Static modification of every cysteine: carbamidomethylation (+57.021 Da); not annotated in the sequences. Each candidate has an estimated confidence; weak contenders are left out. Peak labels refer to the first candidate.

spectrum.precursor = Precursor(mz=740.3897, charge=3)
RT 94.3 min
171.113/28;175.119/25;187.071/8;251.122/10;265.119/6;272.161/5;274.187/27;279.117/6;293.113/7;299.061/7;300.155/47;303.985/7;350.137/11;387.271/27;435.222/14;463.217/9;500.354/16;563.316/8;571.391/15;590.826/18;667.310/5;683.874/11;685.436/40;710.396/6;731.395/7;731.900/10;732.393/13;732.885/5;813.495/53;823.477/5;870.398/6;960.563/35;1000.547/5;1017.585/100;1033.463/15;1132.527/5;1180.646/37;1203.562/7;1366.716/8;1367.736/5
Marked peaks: 171.113 b2+; 175.119 y1+; 683.874 y12++; 710.396 y6+; 731.900 y13-H2O++; 732.393 y13-NH3++; 823.477 y7+
Candidates:
  AVYYNKNPGFEIIHGLLDR	medium

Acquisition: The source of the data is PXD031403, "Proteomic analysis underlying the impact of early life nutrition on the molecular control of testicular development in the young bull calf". This one is from Bos taurus. Conditions of this sample: material: testes parenchyma. The peptides come from proteins digested with trypsin. Precursors were fragmented using HCD; instrument: Q Exactive.